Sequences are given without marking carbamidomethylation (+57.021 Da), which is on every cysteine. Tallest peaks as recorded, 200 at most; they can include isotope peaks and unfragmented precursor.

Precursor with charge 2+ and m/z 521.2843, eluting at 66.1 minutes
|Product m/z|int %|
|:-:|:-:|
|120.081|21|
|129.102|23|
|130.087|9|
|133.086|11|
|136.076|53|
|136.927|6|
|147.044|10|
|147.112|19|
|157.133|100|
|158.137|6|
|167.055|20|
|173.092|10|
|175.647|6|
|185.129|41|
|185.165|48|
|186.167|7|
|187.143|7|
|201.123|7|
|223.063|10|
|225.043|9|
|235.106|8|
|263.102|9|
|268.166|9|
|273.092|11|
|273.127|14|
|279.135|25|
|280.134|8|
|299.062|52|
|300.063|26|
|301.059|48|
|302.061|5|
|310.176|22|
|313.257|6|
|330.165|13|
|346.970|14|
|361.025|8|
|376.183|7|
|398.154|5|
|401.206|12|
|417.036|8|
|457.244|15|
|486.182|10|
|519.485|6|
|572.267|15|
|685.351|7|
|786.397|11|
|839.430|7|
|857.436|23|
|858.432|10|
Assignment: ALATIDFYK (almost certain)
Bonds covered: 7 of 8
Assignments: 120.081: imm F | 129.102: y1-H2O+ | 130.087: y1-NH3+ | 136.076: imm Y | 147.112: y1+ | 157.133: a2+ | 158.137: a2+ M+1 | 173.092: internal-AT | 185.129: b2+ | 235.106: internal-DF-CO | 263.102: internal-DF | 310.176: y2+ | 330.165: internal-TID | 376.183: internal-IDF | 457.244: y3+ | 572.267: y4+ | 685.351: y5+ | 786.397: y6+ | 839.430: y7-H2O+ | 857.436: y7+ | 858.432: y7+ M+1

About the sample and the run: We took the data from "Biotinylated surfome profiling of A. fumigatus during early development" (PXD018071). The sample is from Aspergillus fumigatus CEA10. The proteins were cleaved with trypsin. The spectra were recorded on Q Exactive HF.